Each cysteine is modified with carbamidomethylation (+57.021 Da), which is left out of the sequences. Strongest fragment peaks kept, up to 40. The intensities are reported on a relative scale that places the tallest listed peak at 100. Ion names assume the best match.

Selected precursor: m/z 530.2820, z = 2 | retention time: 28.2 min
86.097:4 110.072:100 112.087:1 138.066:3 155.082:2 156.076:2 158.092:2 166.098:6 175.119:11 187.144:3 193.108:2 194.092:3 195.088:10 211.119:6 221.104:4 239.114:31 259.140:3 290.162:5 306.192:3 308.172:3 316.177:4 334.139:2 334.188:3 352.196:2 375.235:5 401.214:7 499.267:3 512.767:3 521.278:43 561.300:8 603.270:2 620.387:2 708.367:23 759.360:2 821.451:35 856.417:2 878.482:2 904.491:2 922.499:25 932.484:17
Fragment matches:
175.119	y1 +R
375.235	y3 +VT
561.300	y5 +GE
708.367	y6 +F
821.451	y7 +I
922.499	y8 +T
239.114	b2 +HT
352.196	b3 +I
499.267	b4 +F
158.092	y1-NH3
259.140	y2-NH3
904.491	y8-H2O
221.104	b2-H2O
334.188	b3-H2O
211.119	a2
521.278	precursor-H2O(2+)
334.139	int FGE
86.097	L/I immonium
110.072	H immonium
112.087	R-NH3 immonium
Ranking:
1. HTIFGEVTR (0.99)
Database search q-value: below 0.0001; Source protein: Peptidyl-prolyl cis-trans isomerase (fkpA, Q0RB00); Species: Frankia alni; Neutral mass: 1058.549 Da

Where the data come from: The analysed material came from Frankia alni ACN14a. Sample details: strain: ACN14a. The protease used was trypsin. Recorded on Q Exactive.